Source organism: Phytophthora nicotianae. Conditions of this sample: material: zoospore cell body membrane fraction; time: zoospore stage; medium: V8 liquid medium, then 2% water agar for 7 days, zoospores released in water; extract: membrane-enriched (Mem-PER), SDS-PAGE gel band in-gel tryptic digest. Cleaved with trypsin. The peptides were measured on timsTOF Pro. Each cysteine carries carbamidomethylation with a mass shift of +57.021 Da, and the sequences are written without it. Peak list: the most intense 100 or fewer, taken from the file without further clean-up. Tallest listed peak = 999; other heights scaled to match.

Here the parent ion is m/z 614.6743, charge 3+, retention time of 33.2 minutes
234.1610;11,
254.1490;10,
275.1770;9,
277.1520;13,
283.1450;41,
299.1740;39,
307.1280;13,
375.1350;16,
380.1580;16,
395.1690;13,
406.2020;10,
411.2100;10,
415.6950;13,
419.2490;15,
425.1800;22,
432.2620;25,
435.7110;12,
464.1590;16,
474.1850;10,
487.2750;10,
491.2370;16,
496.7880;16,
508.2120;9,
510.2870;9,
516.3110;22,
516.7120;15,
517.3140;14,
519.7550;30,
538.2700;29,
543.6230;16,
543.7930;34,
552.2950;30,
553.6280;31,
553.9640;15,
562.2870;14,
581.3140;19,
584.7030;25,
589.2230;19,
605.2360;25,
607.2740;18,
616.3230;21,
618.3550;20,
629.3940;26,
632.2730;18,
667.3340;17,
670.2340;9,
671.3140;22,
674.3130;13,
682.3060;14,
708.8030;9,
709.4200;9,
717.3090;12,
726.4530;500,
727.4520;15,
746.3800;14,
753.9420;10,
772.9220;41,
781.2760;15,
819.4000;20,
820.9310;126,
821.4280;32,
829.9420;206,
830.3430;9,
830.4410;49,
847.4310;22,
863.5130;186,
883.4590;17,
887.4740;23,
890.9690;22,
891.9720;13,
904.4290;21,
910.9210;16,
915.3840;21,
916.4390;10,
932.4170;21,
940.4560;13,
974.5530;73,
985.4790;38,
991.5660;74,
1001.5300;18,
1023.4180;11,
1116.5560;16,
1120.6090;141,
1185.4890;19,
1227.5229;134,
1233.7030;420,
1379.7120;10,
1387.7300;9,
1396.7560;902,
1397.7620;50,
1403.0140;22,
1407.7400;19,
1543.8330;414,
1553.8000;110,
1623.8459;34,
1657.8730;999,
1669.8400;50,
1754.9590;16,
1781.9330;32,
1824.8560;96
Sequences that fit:
* AINFYLEQHPLELVR: 99%
Modified residues: none | Formula: C86H132N22O23 | Calculated mass: 1840.9836 Da | Precursor error: +9.5 ppm | Bonds covered: 10 of 14 | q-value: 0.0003 | Residues the ladder does not order: A1-I2, E12-R15
Matched peaks: {"299.1740": "b3", "395.1690": "EQH internal", "425.1800": "NFY internal", "432.2620": "y7^2", "487.2750": "y8-H2O^2", "516.3110": "y4", "517.3140": "y4 iso1", "538.2700": "INFY internal", "552.2950": "y9-NH3^2", "629.3940": "y5", "709.4200": "y6-NH3", "726.4530": "y6", "727.4520": "y6 iso1", "820.9310": "y13-NH3^2", "821.4280": "y13-NH3^2 iso1", "863.5130": "y7", "974.5530": "y8-NH3", "991.5660": "y8", "1116.5560": "b9", "1120.6090": "y9", "1233.7030": "y10", "1379.7120": "y11-NH3", "1396.7560": "y11", "1397.7620": "y11 iso1", "1543.8330": "y12", "1657.8730": "y13"}